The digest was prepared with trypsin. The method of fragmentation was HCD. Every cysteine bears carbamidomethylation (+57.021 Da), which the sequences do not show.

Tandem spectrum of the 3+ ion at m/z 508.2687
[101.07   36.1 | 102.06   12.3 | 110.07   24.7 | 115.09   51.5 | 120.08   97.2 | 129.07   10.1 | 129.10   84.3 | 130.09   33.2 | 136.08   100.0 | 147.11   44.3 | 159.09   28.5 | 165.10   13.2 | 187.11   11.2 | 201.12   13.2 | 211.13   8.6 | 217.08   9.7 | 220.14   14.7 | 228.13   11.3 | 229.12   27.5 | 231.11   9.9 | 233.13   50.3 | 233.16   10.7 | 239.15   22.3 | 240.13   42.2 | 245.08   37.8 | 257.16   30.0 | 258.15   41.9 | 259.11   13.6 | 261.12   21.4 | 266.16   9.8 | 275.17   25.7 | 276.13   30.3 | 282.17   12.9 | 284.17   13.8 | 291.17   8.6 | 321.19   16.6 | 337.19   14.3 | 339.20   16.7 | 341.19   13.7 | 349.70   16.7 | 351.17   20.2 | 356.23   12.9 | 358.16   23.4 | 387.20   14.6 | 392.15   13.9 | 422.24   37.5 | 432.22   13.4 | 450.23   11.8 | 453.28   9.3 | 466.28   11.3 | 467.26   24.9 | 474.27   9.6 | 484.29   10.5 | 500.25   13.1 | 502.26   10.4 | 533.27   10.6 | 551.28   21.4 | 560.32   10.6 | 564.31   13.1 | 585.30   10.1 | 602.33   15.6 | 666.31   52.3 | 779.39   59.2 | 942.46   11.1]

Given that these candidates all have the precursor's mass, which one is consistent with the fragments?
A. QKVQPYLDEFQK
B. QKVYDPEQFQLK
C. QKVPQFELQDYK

A

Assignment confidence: 99%
Assigned peaks: 101.07 (a1) | 102.06 (E immonium) | 120.08 (b2-H2O^2) | 129.10 (y1-H2O) | 130.09 (y1-NH3) | 136.08 (Y immonium) | 147.11 (y1) | 201.12 (int(LD-CO)) | 217.08 (int(DE-CO)) | 228.13 (int(VQ)) | 229.12 (int(LD)) | 233.13 (int(PY-CO)) | 239.15 (b2-H2O) | 240.13 (b2-NH3) | 245.08 (int(DE)) | 257.16 (b2) | 258.15 (y2-NH3) | 261.12 (int(PY)) | 275.17 (y2) | 276.13 (int(FQ)) | 282.17 (b5-H2O^2) | 291.17 (b5^2) | 339.20 (b3-NH3) | 356.23 (b3) | 358.16 (int(LDE)) | 392.15 (int(DEF)) | 422.24 (y3) | 453.28 (int(KVQP)) | 466.28 (b4-H2O) | 467.26 (b4-NH3) | 484.29 (b4) | 502.26 (parent-H2O^3) | 533.27 (y4-H2O) | 551.28 (y4) | 564.31 (b5-NH3) | 666.31 (y5) | 779.39 (y6) | 942.46 (y7)